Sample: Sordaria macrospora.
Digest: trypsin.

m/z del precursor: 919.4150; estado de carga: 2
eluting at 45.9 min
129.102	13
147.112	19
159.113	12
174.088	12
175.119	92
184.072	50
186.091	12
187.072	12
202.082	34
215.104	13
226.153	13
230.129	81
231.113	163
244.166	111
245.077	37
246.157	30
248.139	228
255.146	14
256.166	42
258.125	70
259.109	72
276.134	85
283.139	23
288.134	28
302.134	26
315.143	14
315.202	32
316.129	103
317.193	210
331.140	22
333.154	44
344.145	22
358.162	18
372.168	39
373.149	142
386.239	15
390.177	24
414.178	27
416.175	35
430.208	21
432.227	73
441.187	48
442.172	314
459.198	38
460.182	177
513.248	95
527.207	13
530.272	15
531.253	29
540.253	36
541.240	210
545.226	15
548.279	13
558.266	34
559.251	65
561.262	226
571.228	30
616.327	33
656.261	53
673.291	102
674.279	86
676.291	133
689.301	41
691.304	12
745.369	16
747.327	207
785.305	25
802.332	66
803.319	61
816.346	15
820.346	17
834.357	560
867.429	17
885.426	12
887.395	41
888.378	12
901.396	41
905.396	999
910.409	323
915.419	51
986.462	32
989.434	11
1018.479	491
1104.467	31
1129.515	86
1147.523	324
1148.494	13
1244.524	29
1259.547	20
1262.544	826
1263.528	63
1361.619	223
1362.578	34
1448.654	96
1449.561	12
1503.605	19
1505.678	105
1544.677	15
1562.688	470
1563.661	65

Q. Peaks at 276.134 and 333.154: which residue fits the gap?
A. The difference is 57.020, which corresponds to glycine (G), residue mass 57.021.

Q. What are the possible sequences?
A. QFGGSVDEIASADEDAAR
Confidence: firm

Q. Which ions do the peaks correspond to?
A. 905.396 = y9, 1262.544 = y12, 834.357 = y8, 1018.479 = y10, 1562.688 = y16, 1147.523 = y11, 910.409 = precursor-H2O^2+, 248.139 = a2, 561.262 = y5, 1361.619 = y13, 317.193 = y3, 747.327 = y7, 460.182 = b5-NH3, 373.149 = b4-NH3, 676.291 = y6, 1505.678 = y15, 316.129 = b3-NH3, 673.291 = b7-H2O, 1448.654 = y14, 175.119 = y1, 1129.515 = y11-H2O, 674.279 = b7-NH3, 276.134 = b2, 259.109 = b2-NH3, 258.125 = b2-H2O, 802.332 = b8-H2O, 559.251 = b6-NH3, 803.319 = b8-NH3, 915.419 = b9-H2O, 184.072 = int GGS-H2O, 333.154 = b3, 372.168 = b4-H2O, 459.198 = b5-H2O, 245.077 = int DE, 558.266 = b6-H2O, 202.082 = int GGS, 986.462 = b10-H2O, 246.157 = y2, 302.134 = int SVD, 390.177 = b4, 344.145 = int VDE, 1259.547 = b13-H2O, 358.162 = int DEI, 820.346 = b8, 816.346 = y8-H2O, 1544.677 = y16-H2O, 315.143 = b3-H2O, 215.104 = int VD, 187.072 = int AD, 691.304 = b7

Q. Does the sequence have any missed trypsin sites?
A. None.